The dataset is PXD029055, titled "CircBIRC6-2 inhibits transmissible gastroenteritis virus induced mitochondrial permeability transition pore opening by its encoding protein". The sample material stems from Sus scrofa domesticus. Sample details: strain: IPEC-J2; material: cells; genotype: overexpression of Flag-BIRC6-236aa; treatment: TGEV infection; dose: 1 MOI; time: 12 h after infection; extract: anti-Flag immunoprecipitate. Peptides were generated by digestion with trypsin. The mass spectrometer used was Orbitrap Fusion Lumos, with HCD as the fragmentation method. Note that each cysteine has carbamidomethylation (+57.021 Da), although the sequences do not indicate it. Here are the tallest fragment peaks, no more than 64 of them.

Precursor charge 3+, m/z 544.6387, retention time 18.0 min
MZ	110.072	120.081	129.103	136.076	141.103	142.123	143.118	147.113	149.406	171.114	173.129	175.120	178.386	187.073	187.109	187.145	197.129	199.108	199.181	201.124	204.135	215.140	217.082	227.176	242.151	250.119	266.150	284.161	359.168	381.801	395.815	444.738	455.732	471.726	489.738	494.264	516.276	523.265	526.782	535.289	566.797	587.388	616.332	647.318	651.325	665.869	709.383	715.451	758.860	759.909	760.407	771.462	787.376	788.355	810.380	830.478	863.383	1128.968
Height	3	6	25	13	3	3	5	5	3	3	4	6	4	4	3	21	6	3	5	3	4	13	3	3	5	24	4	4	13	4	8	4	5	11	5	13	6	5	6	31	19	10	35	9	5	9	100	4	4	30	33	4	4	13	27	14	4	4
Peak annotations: {"y1 +R": 175.120, "y9^2+": 516.276, "y10^2+ +T": 566.797, "y11^2+ +V": 616.332, "y12^2+ +V": 665.869, "y13^2+ +S": 709.383, "y14^2+ +T": 759.909, "b2 +LT": 215.140, "b2-H2O": 197.129, "b3-H2O": 284.161, "a2": 187.145, "internal-TP-CO": 171.114, "internal-VT-CO": 173.129, "internal-SV": 187.109, "internal-TP": 199.108, "internal-VT": 201.124, "imm F": 120.081, "y14^2+ iso1": 760.407}
Candidate: LTSVVTPRPFGSQSR
Confidence: 99%
Modifications: none; Error: +9.3 ppm; Neutral mass: 1630.894 Da; Order taken from the database: P7-S14